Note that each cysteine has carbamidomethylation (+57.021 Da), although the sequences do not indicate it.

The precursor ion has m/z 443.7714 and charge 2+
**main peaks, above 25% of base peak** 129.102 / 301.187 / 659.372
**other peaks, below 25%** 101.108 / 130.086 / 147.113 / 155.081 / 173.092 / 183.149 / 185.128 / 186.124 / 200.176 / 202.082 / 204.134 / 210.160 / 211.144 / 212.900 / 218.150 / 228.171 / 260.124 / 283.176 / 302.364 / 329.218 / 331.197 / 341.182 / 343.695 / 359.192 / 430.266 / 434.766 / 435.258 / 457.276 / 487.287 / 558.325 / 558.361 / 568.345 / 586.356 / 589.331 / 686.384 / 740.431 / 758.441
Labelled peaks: 101.11 a1 | 129.10 y1-H2O | 130.09 y1-NH3 | 147.11 y1 | 155.08 int(PG) | 186.12 y2-H2O | 200.18 a2 | 204.13 y2 | 210.16 b2-H2O | 211.14 b2-NH3 | 228.17 b2 | 260.12 int(TTG) | 283.18 y3-H2O | 301.19 y3 | 329.22 b3 | 359.19 int(VTTG) | 430.27 b4 | 434.77 precursor-H2O 2+ | 435.26 precursor-NH3 2+ | 457.28 y5 | 487.29 b5 | 558.33 y6 | 558.36 a6 | 568.35 b6-H2O | 586.36 b6 | 659.37 y7 | 740.43 b8 | 758.44 y8
Suggested sequence: KVTTGVPGK (prob. 99%)
PTMs: none; Chemical formula: C39H71N11O12; Calculated monoisotopic mass: 885.5284 Da; Intensity explained: 88%; Bond coverage: 8 of 8; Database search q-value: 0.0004; Order not fixed by the main ion series: none

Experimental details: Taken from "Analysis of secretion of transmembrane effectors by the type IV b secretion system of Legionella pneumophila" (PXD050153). Taxonomy: Legionella pneumophila. Peptides were produced with trypsin as the protease. Tandem mass spectra were obtained on Q Exactive by means of HCD fragmentation.